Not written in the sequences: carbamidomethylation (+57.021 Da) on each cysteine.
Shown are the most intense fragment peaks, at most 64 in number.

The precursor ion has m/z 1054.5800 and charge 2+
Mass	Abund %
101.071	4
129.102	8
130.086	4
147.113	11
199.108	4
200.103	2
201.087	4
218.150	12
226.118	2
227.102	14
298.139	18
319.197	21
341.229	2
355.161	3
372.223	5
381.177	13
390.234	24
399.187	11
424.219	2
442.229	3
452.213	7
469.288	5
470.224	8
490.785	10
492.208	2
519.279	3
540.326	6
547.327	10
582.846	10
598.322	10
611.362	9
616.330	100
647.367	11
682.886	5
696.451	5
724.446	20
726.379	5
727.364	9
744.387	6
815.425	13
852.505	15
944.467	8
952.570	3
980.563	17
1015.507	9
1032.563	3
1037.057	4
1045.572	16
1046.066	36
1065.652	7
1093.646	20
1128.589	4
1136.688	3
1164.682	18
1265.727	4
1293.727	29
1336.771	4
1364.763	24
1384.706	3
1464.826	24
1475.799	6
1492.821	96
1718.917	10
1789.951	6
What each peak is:
y1 +K	147.113
y2 +A	218.150
y3 +T	319.197
y4 +A	390.234
y5 +E	519.279
y6 +P	616.330
y7 +Q	744.387
y8 +A	815.425
y9 +E	944.467
y10 +A	1015.507
y11 +L	1128.589
y13 +QQ	1384.706
b3 +RAL	341.229
b4 +Q	469.288
b5 +A	540.326
b6 +A	611.362
b7 +I	724.446
b8 +Q	852.505
b9 +Q	980.563
b10 +L	1093.646
b10 2+	547.327
b11 +A	1164.682
b11 2+	582.846
b12 +E	1293.727
b12 2+	647.367
b13 +A	1364.763
b13 2+	682.886
b14 +Q	1492.821
b16 +PE	1718.917
b17 +A	1789.951
y1-H2O	129.102
y1-NH3	130.086
y4-H2O	372.223
y6-H2O	598.322
y7-H2O	726.379
y7-NH3	727.364
b14-NH3	1475.799
a7	696.451
a9	952.570
a10	1065.652
a11	1136.688
a12	1265.727
a13	1336.771
a14	1464.826
p-H2O 2+	1045.572
p-NH3 2+	1046.066
PE-CO internal	199.108
QA internal	200.103
AE internal	201.087
QP internal	226.118
PE internal	227.102
PEA internal	298.139
QPE internal	355.161
PEAT internal	399.187
QLAE internal	442.229
PEATA internal	470.224
imm. Q	101.071
Proposed sequence: RALQAAIQQLAEAQPEATAK (very strong)
Modifications: none
Monoisotopic mass: 2107.1386 Da
Bonds covered: 17 of 19
From protein: Stalled ribosome sensor GCN1 (GCN1, Q92616)
Residues: 68-87
Protein's organism: Homo sapiens
Order taken from the database: R1-L3

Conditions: The sample is from Homo sapiens. Experimental condition: strain: HEK293; material: cells; extract: total proteome; method: SILAC labelling; fraction: 04. The peptides come from proteins digested with trypsin. Dissociation method: HCD.